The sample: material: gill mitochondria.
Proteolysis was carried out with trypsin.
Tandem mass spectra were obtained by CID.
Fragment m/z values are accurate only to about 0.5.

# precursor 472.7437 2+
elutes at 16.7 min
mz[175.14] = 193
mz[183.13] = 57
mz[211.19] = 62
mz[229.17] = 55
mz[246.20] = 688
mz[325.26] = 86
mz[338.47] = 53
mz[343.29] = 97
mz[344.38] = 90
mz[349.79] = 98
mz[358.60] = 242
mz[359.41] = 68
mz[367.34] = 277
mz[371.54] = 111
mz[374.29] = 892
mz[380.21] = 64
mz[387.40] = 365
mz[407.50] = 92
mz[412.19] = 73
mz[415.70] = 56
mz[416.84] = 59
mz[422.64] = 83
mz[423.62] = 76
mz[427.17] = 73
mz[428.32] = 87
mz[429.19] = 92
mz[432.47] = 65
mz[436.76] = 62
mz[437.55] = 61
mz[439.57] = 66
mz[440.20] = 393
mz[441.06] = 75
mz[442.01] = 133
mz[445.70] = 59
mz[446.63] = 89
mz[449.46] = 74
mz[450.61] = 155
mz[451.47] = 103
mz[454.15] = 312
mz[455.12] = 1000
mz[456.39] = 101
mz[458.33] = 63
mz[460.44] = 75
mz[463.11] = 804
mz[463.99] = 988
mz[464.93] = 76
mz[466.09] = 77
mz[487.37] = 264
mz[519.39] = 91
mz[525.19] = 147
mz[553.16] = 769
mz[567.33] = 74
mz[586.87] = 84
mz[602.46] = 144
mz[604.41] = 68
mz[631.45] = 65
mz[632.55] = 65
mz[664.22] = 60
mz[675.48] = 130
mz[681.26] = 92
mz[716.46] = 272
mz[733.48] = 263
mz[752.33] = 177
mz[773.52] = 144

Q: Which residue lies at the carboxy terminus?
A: That is arginine (R).

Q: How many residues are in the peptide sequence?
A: It contains 8 residues.

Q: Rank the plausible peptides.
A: EVNDLQAR, probability 99%

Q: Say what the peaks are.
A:
| m/z | ion |
|---|---|
| 175.14 | y1 |
| 211.19 | b2-H2O |
| 246.20 | y2 |
| 325.26 | b3-H2O |
| 343.29 | b3 |
| 374.29 | y3 |
| 440.20 | b4-H2O |
| 441.06 | b4-H2O iso1 |
| 458.33 | b4 |
| 463.99 | prec-H2O^2 |
| 487.37 | y4 |
| 602.46 | y5 |
| 716.46 | y6 |
| 752.33 | b7-H2O |